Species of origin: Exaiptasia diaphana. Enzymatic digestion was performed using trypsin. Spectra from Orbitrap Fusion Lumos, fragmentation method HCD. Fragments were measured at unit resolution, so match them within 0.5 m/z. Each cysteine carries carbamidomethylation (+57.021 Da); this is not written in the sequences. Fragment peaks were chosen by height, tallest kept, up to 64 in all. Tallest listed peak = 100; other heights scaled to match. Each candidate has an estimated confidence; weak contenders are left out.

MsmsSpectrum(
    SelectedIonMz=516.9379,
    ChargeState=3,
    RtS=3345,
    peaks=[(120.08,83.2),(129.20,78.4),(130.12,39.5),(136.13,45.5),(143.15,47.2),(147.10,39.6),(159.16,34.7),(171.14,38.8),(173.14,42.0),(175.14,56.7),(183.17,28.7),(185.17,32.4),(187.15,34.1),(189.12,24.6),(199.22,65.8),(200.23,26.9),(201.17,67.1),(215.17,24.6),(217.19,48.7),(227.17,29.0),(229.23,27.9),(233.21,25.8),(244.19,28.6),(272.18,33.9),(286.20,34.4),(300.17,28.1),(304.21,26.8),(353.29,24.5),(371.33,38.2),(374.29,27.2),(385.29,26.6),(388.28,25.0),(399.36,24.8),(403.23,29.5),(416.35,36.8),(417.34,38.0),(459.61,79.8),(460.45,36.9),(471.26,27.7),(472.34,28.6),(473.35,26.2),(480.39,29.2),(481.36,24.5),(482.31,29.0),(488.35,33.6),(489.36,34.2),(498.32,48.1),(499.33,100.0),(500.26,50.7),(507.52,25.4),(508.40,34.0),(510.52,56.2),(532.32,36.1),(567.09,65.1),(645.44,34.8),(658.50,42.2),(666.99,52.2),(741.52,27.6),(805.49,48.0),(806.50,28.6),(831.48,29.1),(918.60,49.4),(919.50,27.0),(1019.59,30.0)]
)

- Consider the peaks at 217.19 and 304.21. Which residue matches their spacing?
  The step is 87.02; serine (S) has residue mass 87.03 and matches it.

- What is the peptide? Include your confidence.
  TDSILTSWLDKNR
Chance of being right: 99%
Close rivals: none found

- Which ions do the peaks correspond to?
  immonium W = 159.16, y1+ = 175.14, a2+ = 189.12, b2+ = 217.19, b3-H2O+ = 286.20, b3+ = 304.21, y3-H2O+ or b4-H2O+ = 399.36, y6++ = 416.35, y3+ = 417.34, y8++ = 510.52, y4+ = 532.32, y9++ or b10++ = 567.09, y5+ = 645.44, y11++ = 666.99, y6+ = 831.48, y7+ = 918.60, y7+ iso1 = 919.50, y8+ = 1019.59

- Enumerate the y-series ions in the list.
  y1, y3, y4, y5, y6, y7, y8 and y11.